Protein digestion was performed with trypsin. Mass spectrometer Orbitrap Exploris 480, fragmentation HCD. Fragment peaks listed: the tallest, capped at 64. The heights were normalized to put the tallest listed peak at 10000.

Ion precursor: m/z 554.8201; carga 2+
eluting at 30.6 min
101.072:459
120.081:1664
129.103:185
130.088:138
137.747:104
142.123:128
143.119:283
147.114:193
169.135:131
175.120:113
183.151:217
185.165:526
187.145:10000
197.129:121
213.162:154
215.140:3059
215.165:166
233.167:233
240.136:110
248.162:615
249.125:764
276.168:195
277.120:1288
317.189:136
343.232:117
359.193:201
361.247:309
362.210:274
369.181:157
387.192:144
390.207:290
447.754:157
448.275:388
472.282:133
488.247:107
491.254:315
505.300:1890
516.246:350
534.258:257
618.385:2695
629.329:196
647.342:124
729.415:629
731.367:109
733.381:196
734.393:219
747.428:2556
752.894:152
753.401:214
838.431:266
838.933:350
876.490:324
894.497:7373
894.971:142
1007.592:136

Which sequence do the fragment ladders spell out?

Neutral precursor mass: 1107.626 Da, from m/z 554.8201 at charge 2+.

y ladder as read from the C-terminus, with water plus a proton (19.018) as the base:
y1 147.114: +128.096 = K
y2 248.162: +101.048 = T
y3 361.247: +113.085 = L/I
y4 448.275: +87.028 = S
y5 505.300: +57.025 = G
y6 618.385: +113.085 = L/I
y7 747.428: +129.043 = E
y8 894.497: +147.069 = F
y9 1007.592: +113.095 = L/I
Mass difference, last y ion to MH+: 101.04 = T

b ions, from the N-terminus, starting at a proton (1.007):
b2 215.140: +214.133 = possibly L/I + T
b3 362.210: +147.070 = F
b4 491.254: +129.044 = E

Peptide: TLFEIGSITK | calculated mass: 1107.618 Da. Telling L from I takes more than these masses.

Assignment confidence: 99%
Assignments: 187.145 (a2); 894.497 (y8); 215.140 (b2); 618.385 (y6); 747.428 (y7); 505.300 (y5); 120.081 (imm. F); 277.120 (int FE); 249.125 (int FE-CO); 729.415 (y7-H2O); 248.162 (y2); 448.275 (y4); 876.490 (y8-H2O); 491.254 (b4); 361.247 (y3); 390.207 (int LFE); 362.210 (b3); 359.193 (int GSIT); 147.114 (y1); 129.103 (y1-H2O); 447.754 (y8^2+); 387.192 (int EIGS); 130.088 (y1-NH3); 1007.592 (y9); 197.129 (b2-H2O); 343.232 (y3-H2O)